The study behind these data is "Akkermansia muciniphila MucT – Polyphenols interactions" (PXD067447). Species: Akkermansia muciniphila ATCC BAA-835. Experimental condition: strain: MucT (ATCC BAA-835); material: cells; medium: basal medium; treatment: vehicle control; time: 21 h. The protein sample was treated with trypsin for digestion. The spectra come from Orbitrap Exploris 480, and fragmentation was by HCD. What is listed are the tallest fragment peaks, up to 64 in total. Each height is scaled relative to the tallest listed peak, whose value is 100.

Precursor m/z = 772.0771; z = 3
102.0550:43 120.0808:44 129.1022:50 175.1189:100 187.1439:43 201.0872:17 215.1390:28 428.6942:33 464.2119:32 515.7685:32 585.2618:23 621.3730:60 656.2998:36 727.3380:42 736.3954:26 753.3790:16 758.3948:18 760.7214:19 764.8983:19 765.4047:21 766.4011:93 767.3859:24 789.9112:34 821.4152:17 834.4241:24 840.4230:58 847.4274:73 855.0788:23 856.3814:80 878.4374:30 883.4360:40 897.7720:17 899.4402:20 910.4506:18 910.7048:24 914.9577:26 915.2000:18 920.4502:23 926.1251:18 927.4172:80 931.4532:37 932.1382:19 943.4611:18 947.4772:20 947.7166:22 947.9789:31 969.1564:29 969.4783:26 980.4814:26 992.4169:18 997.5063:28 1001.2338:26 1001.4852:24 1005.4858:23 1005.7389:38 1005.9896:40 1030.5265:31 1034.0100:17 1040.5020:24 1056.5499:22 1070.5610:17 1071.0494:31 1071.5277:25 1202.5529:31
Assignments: 102.0550 (immonium E) | 120.0808 (b2-H2O++) | 175.1189 (y1+) | 621.3730 (y5+) | 736.3954 (y6+) | 764.8983 (y12++) | 765.4047 (y12++ iso1) | 766.4011 (prec-NH3+++) | 789.9112 (b12++) | 847.4274 (b13++) | 947.4772 (b15++) | 947.9789 (b15++ iso1) | 980.4814 (y8-H2O+) | 1070.5610 (b17++)
Assignment: KQFRPEFLNRFDDISVFR
Estimated probability: 90%
Competing matches: none close
Elemental formula: C107H160N30O28
Calculated mass: 2313.2018 Da
Precursor error: +3.3 ppm
Intensity explained: 29%
Taxon: Akkermansia muciniphila
Measured neutral mass: 2313.209 Da